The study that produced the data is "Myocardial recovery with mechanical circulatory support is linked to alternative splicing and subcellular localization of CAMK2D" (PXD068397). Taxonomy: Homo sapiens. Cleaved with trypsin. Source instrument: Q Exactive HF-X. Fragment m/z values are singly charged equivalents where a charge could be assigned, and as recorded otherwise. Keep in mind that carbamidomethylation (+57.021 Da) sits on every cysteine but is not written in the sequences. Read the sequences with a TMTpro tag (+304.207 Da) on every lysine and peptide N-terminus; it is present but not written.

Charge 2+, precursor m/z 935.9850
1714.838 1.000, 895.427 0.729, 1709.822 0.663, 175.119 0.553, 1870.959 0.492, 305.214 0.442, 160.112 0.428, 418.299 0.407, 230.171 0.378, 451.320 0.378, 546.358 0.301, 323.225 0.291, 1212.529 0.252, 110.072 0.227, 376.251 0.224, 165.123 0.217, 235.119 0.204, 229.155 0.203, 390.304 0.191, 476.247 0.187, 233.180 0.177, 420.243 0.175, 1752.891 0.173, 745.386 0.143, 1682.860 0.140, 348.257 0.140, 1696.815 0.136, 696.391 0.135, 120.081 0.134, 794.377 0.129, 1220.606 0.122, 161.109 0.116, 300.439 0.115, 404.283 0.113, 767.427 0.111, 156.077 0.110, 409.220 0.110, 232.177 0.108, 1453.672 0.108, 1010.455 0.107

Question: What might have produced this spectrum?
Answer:
1. LQIW(ox)DTAGQESFR - 90%

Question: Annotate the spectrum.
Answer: F immonium (120.081); y(1) (175.119); whole tag (305.214); a(1) (390.304); y(3) (409.220); b(1) (418.299); b(2) (546.358); y(7) (794.377); y(8) (895.427); y(9) (1010.455); y(10) (1212.529); y(12) (1453.672); p (1870.959)

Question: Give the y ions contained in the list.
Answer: y1, y3, y7, y8, y9, y10 and y12.

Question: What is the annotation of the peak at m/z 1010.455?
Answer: The peak at m/z 1010.455 comes from y(9), that is, the last 9 residues (DTAGQESFR), charge 1+.

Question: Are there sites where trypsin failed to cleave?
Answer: None.